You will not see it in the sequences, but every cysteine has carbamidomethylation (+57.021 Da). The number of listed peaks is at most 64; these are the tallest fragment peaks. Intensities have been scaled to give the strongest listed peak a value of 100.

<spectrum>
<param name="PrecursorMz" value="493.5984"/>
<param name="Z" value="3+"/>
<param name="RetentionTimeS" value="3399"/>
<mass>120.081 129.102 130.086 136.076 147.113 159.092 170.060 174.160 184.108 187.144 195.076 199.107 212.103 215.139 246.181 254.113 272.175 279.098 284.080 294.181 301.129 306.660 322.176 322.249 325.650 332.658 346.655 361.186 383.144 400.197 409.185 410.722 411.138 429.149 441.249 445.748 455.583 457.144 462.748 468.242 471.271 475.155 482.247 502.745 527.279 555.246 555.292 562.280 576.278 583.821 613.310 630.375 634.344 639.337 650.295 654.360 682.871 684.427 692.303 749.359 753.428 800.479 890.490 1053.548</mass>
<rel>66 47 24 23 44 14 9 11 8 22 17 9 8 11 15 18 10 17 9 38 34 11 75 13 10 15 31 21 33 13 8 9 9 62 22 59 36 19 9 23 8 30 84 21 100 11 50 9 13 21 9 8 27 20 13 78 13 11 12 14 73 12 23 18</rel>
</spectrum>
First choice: NPTIYHVVNFFK
Confidence: 99%
Chemical formula: C72H103N17O17 | Monoisotopic mass: 1477.7718 Da | Cleavages seen: 11 of 11 | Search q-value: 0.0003 | Source protein: Metalloaminopeptidase (LAP41, A0A1D8PJE0) | Organism: Candida albicans | Observed mass: 1477.773 Da | Order not fixed by the main ion series: none
Peak annotations:
  120.081 imm. F
  129.102 y1-H2O
  130.086 y1-NH3
  136.076 imm. Y
  147.113 y1
  184.108 a2
  187.144 internal TI-CO
  195.076 b2-NH3
  199.107 internal PT
  212.103 b2
  215.139 internal TI
  294.181 y2
  301.129 internal YH
  361.186 internal VNF
  400.197 internal YHV
  409.185 internal NFF
  441.249 y3
  445.748 y7++
  455.583 y11+++
  462.748 b8++
  527.279 y8++
  555.292 y4
  583.821 y9++
  634.344 y10++
  654.360 y5
  682.871 y11++
  753.428 y6
  890.490 y7
  1053.548 y8

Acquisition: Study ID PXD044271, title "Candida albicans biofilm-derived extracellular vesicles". The sample originates from Candida albicans. Sample details: strain: SC5314; material: biofilm-derived extracellular vesicles; medium: RPMI 1640 with HEPES; time: 48 h biofilm growth. The proteins underwent trypsin digestion. MS/MS acquired on Q Exactive HF.